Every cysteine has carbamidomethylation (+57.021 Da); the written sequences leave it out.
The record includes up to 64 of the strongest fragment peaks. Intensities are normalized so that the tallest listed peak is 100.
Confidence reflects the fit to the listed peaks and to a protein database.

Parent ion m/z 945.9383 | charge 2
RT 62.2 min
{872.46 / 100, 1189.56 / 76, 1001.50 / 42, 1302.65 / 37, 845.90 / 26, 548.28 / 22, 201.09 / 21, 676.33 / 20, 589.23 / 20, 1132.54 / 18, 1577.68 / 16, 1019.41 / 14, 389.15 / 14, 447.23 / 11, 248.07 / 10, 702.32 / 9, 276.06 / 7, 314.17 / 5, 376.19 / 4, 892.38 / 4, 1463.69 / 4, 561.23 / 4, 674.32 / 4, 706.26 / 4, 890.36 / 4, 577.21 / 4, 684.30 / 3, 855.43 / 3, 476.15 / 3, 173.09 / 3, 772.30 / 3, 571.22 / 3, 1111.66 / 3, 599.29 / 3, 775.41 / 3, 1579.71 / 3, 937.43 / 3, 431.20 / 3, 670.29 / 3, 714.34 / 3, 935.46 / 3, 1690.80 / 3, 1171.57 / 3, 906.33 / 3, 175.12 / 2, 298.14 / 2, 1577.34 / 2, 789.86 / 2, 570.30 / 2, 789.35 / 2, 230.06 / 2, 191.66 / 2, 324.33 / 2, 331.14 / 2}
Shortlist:
  AELN(deam)CLGMEPVQTANSR | 99%
Mods: deamidation on N4
Formula: C76H127N23O29S2
Matched intensity: 91%
Backbone bonds with an ion: 13 of 16
Source protein: Chromodomain-helicase-DNA-binding protein 8 (CHD8, Q9HCK8)
Position in protein: 2374-2390
Residues whose order the peaks leave open: A1-E2, N4-C5, N15-S16
Annotation:
{872.46 / 100 <y8>, 1189.56 / 76 <y11>, 1001.50 / 42 <y9>, 1302.65 / 37 <y12>, 845.90 / 26 <y15++>, 548.28 / 22 <y5>, 201.09 / 21 <b2>, 676.33 / 20 <y6>, 589.23 / 20 <b5>, 1132.54 / 18 <y10>, 1577.68 / 16 <y14>, 1019.41 / 14 <b9>, 389.15 / 14 <internal-LN(deam)C>, 447.23 / 11 <y4>, 248.07 / 10 <internal-N(deam)C-CO>, 702.32 / 9 <b6>, 276.06 / 7 <internal-N(deam)C>, 314.17 / 5 <b3>, 376.19 / 4 <y3>, 892.38 / 4 <unassigned>, 1463.69 / 4 <unassigned>, 561.23 / 4 <a5>, 674.32 / 4 <a6>, 706.26 / 4 <unassigned>, 890.36 / 4 <b8>, 577.21 / 4 <unassigned>, 684.30 / 3 <b6-H2O>, 855.43 / 3 <y8-NH3>, 476.15 / 3 <unassigned>, 173.09 / 3 <a2>, 772.30 / 3 <unassigned>, 571.22 / 3 <b5-H2O>, 1111.66 / 3 <unassigned>, 599.29 / 3 <unassigned>, 775.41 / 3 <y7>, 1579.71 / 3 <unassigned>, 937.43 / 3 <parent-NH3++>, 431.20 / 3 <internal-LGME>, 670.29 / 3 <unassigned>, 714.34 / 3 <unassigned>, 935.46 / 3 <unassigned>, 1690.80 / 3 <y15>, 1171.57 / 3 <y11-H2O>, 906.33 / 3 <unassigned>, 175.12 / 2 <y1>, 298.14 / 2 <unassigned>, 1577.34 / 2 <unassigned>, 789.86 / 2 <y14++ isotope>, 570.30 / 2 <unassigned>, 789.35 / 2 <y14++>, 230.06 / 2 <unassigned>, 191.66 / 2 <unassigned>, 324.33 / 2 <unassigned>, 331.14 / 2 <internal-CLG>}

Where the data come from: Source species: Homo sapiens. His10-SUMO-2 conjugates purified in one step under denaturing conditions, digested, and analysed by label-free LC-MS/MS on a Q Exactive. Sample details: strain: U2OS; extract: His10-SUMO-2 conjugate purification (denaturing). Protein cleavage by trypsin. Fragment ions were generated by HCD.